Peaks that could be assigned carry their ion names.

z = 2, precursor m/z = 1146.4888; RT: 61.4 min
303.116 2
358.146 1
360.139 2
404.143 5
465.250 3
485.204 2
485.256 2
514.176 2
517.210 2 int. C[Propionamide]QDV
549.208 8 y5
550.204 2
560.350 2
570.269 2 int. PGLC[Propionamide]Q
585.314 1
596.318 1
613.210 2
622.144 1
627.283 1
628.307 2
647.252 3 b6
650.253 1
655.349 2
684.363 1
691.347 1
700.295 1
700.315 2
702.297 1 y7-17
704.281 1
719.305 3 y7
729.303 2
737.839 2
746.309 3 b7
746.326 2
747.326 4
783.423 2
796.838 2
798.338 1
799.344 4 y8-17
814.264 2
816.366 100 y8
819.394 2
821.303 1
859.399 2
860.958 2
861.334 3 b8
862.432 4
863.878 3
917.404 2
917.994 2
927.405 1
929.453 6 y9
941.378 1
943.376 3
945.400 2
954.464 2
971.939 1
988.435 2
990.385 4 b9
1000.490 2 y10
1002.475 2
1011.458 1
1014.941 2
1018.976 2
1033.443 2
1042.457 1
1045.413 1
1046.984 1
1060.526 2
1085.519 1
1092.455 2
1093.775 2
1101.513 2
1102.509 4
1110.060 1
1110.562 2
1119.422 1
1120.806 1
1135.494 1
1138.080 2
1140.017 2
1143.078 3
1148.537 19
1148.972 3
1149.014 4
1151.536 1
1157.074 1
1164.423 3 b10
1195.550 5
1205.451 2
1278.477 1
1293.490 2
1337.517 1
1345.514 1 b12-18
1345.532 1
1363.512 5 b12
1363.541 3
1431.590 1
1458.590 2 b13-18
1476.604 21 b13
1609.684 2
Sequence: TGAC[Propionamide]QDVDEC[Propionamide]QAIPGLC[Propionamide]QGGN (fairly high) / TGAC[Propionamide]QDVDEC[Propionamide]QAIPGIC[Propionamide]QGGN (very low)
Mods: propionamide on C4, propionamide on C10 and propionamide on C17; Elemental formula: C90H146N28O36S3; Precursor error: +0.6 ppm; Order not fixed by the main ion series: T1-D6, G15-L16, C17-N21

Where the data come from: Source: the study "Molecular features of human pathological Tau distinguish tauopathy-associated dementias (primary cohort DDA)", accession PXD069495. The sample material stems from Homo sapiens. The sample: material: cerebral cortex; clinical group: chronic traumatic encephalopathy; extract: sarkosyl-insoluble fraction. Digestion enzyme: trypsin. The peptides were measured on timsTOF Pro.